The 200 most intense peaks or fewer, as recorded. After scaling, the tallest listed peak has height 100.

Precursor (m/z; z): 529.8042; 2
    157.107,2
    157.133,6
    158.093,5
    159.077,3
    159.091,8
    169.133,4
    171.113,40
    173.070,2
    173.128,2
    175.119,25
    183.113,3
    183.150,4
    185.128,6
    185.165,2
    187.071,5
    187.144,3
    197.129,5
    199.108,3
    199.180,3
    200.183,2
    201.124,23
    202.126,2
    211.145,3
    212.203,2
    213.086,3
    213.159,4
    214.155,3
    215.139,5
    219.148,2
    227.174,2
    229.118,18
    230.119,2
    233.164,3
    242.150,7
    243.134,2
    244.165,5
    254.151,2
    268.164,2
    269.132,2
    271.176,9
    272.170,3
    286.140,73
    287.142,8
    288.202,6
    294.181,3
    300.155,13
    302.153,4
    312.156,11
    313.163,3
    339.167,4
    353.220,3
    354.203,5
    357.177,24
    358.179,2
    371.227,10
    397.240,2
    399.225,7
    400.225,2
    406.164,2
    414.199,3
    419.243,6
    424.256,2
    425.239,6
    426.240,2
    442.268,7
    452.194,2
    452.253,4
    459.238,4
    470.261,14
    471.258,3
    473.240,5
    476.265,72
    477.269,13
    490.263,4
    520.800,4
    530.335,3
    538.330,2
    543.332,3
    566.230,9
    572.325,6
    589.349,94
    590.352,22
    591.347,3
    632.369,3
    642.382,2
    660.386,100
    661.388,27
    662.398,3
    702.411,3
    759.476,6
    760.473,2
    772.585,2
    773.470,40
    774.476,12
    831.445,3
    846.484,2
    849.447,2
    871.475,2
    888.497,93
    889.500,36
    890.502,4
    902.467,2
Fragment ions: 157.107 = y1-18 | 157.133 = internal LA-28 | 158.093 = y1-17 | 171.113 = b2 | 175.119 = y1 | 185.128 = internal LA | 201.124 = internal ID-28 | 202.126 = internal ID-28 13C | 229.118 = internal ID | 230.119 = internal ID 13C | 242.150 = internal ALG | 271.176 = y2-17 | 286.140 = b3 | 287.142 = b3 13C | 288.202 = y2 | 300.155 = internal DLA | 302.153 = internal LGM | 371.227 = a4 | 399.225 = b4 | 400.225 = b4 13C | 419.243 = y3 | 442.268 = a5 | 452.253 = b5-18 | 459.238 = y4-17 | 470.261 = b5 | 476.265 = y4 | 477.269 = y4 13C | 520.800 = parent-18^2+ | 572.325 = y5-17 | 589.349 = y5 | 590.352 = y5 13C | 660.386 = y6 | 661.388 = y6 13C | 662.398 = y6 13C2 | 773.470 = y7 | 774.476 = y7 13C | 871.475 = y8-17 | 888.497 = y8 | 889.500 = y8 13C | 890.502 = y8 13C2
Peptide: GIDLALGMLR
Estimated probability: 99%
Molecular formula: C46H83N13O13S | Precursor error: -1.5 ppm | Share of listed intensity explained: 79% | Bonds covered: 8 of 9 | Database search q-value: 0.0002 | Organism: Aquifex aeolicus | Neutral mass: 1057.594 Da | Termini: one end was not made by the enzyme | Residues whose order the peaks leave open: G1-I2

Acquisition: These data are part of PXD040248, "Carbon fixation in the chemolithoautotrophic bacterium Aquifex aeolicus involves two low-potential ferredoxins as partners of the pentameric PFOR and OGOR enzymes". The origin of the sample is Aquifex aeolicus. Conditions of this sample: strain: VF5; material: cells; medium: SME mineral medium with thiosulfate under H2/CO2; time: late exponential phase; extract: total protein extract (5% SDS), S-Trap digestion. The peptides result from digestion with trypsin. Precursors were fragmented using HCD; instrument: Q Exactive.